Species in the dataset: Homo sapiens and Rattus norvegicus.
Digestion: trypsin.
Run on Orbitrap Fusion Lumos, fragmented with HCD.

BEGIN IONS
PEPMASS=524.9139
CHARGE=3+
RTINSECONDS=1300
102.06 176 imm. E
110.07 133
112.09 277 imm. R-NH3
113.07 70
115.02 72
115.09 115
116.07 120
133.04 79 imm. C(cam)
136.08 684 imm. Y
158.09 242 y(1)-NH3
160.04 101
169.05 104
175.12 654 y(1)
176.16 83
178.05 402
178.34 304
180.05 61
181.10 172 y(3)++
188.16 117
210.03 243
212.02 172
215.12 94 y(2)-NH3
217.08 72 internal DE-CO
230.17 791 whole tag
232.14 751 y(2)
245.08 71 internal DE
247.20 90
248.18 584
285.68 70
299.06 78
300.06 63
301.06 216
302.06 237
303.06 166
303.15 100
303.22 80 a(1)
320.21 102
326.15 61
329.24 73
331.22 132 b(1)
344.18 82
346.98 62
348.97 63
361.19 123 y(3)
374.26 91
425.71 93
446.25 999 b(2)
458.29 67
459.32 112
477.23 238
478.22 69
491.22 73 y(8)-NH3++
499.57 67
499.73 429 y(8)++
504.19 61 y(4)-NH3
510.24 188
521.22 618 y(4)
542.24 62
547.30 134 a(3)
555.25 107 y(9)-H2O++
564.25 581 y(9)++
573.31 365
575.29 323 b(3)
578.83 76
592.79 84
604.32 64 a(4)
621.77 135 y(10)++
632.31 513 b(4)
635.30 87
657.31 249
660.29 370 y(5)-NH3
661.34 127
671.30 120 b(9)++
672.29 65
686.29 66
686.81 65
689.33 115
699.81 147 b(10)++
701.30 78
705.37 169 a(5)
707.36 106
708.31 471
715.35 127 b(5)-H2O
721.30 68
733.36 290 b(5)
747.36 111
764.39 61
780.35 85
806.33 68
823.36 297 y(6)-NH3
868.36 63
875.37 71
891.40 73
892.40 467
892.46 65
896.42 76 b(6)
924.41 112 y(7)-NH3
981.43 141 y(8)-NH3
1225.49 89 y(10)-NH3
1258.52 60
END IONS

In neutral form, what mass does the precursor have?
Subtract 1.00728 from the m/z and multiply the result by 3: 1571.720 Da.

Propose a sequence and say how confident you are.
{"[TMT6plex]-TDEGTYRC[Carbamidomethyl]EGR": "near certain"}

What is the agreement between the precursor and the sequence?
The error is -0.2 ppm, given a calculated m/z of 524.9140.

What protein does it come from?
Neural cell adhesion molecule 1 (NCAM1, P13591, Homo sapiens), residues 182 to 192 (not unique: other genes encoding it, 1).

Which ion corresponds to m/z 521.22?
The peak at m/z 521.22 is the ion y(4), which here means the last 4 residues (CEGR), charge 1+.